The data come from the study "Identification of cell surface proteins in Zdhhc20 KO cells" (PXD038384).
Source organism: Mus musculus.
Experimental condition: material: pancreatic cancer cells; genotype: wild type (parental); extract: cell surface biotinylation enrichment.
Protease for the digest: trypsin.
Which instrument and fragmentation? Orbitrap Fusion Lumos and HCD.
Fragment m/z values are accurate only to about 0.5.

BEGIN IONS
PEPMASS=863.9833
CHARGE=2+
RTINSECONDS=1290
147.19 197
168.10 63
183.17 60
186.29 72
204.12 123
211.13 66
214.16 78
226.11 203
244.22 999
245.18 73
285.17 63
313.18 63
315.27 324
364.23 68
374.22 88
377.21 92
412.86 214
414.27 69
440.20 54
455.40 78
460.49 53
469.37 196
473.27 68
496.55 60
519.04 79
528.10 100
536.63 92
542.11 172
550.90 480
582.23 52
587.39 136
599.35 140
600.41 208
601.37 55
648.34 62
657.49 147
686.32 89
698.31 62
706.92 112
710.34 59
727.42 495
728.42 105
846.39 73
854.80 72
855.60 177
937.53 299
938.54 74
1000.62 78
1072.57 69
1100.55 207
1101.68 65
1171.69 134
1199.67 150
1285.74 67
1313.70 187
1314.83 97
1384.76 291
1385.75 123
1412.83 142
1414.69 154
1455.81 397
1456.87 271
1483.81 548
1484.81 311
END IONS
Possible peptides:
1. QRQSVQPLYVNVAPK: 0.95
PTMs: none
Theoretical neutral mass: 1725.9526 Da
Matched intensity: 70%
Bond coverage: 11 of 14
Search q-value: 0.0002
Order taken from the database: Q1-R2, Q3-V5
Ion assignments:
* 147.19 = y(1)
* 226.11 = y(2)-H2O
* 244.22 = y(2)
* 285.17 = b(2)
* 315.27 = y(3)
* 412.86 = b(7)^2
* 414.27 = y(4)
* 469.37 = b(8)^2
* 550.90 = b(9)^2
* 582.23 = b(5)-NH3
* 599.35 = b(5)
* 600.41 = b(10)^2
* 657.49 = b(11)^2
* 706.92 = b(12)^2
* 710.34 = b(6)-NH3
* 727.42 = b(6)
* 728.42 = b(6) M+1
* 937.53 = b(8)
* 938.54 = b(8) M+1
* 1000.62 = y(9)
* 1072.57 = a(9)
* 1100.55 = b(9)
* 1101.68 = b(9) M+1
* 1171.69 = a(10)
* 1199.67 = b(10)
* 1285.74 = a(11)
* 1313.70 = b(11)
* 1384.76 = a(12)
* 1412.83 = b(12)
* 1455.81 = a(13)
* 1483.81 = b(13)
* 1484.81 = b(13) M+1